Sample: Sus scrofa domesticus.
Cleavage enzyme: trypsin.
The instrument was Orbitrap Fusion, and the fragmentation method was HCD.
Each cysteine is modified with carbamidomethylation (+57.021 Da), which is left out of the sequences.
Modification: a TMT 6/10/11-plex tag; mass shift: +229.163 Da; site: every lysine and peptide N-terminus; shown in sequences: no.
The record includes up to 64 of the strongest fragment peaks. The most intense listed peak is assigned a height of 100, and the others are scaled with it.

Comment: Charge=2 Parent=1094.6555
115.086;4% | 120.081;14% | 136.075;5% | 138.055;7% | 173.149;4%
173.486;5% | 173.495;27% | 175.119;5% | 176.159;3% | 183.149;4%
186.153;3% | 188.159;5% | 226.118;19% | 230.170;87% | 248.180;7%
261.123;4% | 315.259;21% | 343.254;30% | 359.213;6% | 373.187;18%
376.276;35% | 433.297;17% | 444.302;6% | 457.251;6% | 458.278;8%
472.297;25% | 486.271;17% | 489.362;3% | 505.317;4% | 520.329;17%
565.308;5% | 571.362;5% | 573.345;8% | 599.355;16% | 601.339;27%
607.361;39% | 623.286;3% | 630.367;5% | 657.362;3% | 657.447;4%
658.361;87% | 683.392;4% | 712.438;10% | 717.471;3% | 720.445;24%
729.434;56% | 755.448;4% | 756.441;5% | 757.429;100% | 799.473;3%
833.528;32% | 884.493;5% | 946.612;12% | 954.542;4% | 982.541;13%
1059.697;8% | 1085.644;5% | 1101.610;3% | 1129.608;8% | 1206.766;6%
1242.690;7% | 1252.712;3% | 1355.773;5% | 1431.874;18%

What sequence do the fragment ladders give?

Precursor m/z 1094.6555, charge 2+, neutral mass 2187.296 Da.

Beginning at water plus a proton (19.018), read the y ions from the C-terminus:
y1 376.276: +357.258 = K(+229.16)
y2 433.297: +57.021 = G
y3 520.329: +87.032 = S
y4 607.361: +87.032 = S
y5 720.445: +113.084 = L/I
y6 833.528: +113.083 = L/I
y7 946.612: +113.084 = L/I
y8 1059.697: +113.085 = L/I
y9 1206.766: +147.069 = F
y11 1431.874: +225.108 = a gap that may be P + Q (this step gives no order)
Interval from the last y ion to the full peptide (MH+): 756.43 = a gap of unknown composition

b series, N-terminal end first, starting from the mass of a proton (1.007):
b1 343.254: +342.247 = L/I with the terminal +229.16
b2 472.297: +129.043 = E
b3 601.339: +129.042 = E
b4 658.361: +57.022 = G
b5 757.429: +99.068 = V
b7 982.541: +225.112 = a gap that may be P + Q (this step gives no order)
b8 1129.608: +147.067 = F
b9 1242.690: +113.082 = L/I
b10 1355.773: +113.083 = L/I

That gives LEEGV[225.112 Da]FLLLLSSGK; these steps do not settle the rest. Leu and Ile weigh the same, so both are written L.

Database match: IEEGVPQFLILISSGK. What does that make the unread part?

225.112 = PQ (calculated 225.111)
Its calculated mass is 2187.292 Da, and the precursor gives 2187.296.

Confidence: 0.99
Ion assignments:
376.276	y1
433.297	y2
520.329	y3
607.361	y4
720.445	y5
833.528	y6
946.612	y7
1059.697	y8
1206.766	y9
1431.874	y11
343.254	b1
472.297	b2
601.339	b3
658.361	b4
757.429	b5
982.541	b7
1129.608	b8
1242.690	b9
1355.773	b10
315.259	a1
444.302	a2
573.345	a3
630.367	a4
729.434	a5
954.542	a7
1101.610	a8
1085.644	prec-H2O(2+)
226.118	internal PQ
373.187	internal PQF
486.271	internal PQFL
599.355	internal PQFLI
712.438	internal PQFLIL
120.081	imm(F)
230.170	whole tag